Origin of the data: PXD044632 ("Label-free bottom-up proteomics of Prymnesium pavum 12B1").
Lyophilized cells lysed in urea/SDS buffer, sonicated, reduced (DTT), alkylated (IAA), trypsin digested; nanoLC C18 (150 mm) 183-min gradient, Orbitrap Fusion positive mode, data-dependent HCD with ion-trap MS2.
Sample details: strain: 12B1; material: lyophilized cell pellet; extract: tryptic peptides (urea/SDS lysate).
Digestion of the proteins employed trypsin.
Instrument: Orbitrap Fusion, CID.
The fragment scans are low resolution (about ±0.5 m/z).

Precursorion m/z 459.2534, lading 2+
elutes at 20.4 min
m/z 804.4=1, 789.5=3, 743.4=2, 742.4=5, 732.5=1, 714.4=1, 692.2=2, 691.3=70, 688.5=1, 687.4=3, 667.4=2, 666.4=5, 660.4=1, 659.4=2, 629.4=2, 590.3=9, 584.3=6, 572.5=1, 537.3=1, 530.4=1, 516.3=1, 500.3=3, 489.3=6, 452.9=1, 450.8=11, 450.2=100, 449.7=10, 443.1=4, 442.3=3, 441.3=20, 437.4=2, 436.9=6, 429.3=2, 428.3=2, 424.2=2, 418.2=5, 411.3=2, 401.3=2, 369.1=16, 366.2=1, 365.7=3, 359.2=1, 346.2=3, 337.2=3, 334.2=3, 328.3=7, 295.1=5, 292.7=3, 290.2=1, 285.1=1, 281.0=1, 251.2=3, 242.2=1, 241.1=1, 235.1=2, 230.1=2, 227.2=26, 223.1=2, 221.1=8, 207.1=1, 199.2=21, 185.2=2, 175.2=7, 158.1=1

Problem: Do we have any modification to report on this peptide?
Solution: The answer is no.

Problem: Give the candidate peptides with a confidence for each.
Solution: ILTTAQDR
How sure: 99%

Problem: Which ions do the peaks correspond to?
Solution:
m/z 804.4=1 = ?, 789.5=3 = ?, 743.4=2 = b7, 742.4=5 = ?, 732.5=1 = ?, 714.4=1 = ?, 692.2=2 = y6 M+1, 691.3=70 = y6, 688.5=1 = ?, 687.4=3 = ?, 667.4=2 = ?, 666.4=5 = ?, 660.4=1 = ?, 659.4=2 = ?, 629.4=2 = ?, 590.3=9 = y5, 584.3=6 = ?, 572.5=1 = ?, 537.3=1 = ?, 530.4=1 = ?, 516.3=1 = ?, 500.3=3 = b5, 489.3=6 = y4, 452.9=1 = ?, 450.8=11 = ?, 450.2=100 = precursor-H2O 2+, 449.7=10 = ?, 443.1=4 = ?, 442.3=3 = ?, 441.3=20 = ?, 437.4=2 = ?, 436.9=6 = ?, 429.3=2 = ?, 428.3=2 = ?, 424.2=2 = ?, 418.2=5 = y3, 411.3=2 = b4-H2O, 401.3=2 = ?, 369.1=16 = ?, 366.2=1 = ?, 365.7=3 = ?, 359.2=1 = ?, 346.2=3 = y6 2+, 337.2=3 = ?, 334.2=3 = ?, 328.3=7 = b3, 295.1=5 = ?, 292.7=3 = ?, 290.2=1 = ?, 285.1=1 = ?, 281.0=1 = ?, 251.2=3 = ?, 242.2=1 = ?, 241.1=1 = ?, 235.1=2 = ?, 230.1=2 = ?, 227.2=26 = b2, 223.1=2 = ?, 221.1=8 = ?, 207.1=1 = ?, 199.2=21 = a2, 185.2=2 = ?, 175.2=7 = y1, 158.1=1 = ?

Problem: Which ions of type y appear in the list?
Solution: y1, y3, y4, y5 and y6.

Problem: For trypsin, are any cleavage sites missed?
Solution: No, none.

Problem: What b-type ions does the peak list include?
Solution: b2, b3, b5 and b7.